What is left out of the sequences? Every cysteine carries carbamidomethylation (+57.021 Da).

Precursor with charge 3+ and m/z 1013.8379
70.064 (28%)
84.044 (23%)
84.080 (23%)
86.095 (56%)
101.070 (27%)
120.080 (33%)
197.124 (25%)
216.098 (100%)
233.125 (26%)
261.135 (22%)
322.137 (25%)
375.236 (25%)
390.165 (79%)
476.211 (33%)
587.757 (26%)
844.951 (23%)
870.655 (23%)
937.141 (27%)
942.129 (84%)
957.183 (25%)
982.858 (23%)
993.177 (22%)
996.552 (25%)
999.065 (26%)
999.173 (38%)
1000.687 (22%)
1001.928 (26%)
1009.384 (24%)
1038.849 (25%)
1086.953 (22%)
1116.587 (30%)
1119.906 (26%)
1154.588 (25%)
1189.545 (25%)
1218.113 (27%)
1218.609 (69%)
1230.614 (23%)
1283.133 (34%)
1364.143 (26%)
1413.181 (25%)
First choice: TNPYEGAGTGYLLYSLSNPLETDSVSLR plus a sodium ion in place of a proton (+21.982 Da), site not determined
Certainty: 40%
Alternatives: something else (60%)
Measured neutral mass: 3038.492 Da
Interpreted peaks: 216.10 b2 | 942.13 y26+++ | 86.10 imm L/I | 476.21 b4 | 1116.59 y10 | 70.06 imm P | 1364.14 y25++ | 322.14 int(TGY) | 375.24 y3 | 1230.61 y11 | 84.04 imm E-H2O

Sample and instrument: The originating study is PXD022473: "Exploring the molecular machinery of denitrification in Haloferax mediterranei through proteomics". Sample: Haloferax mediterranei ATCC 33500. Digestion was done with trypsin. Dissociation method: CID.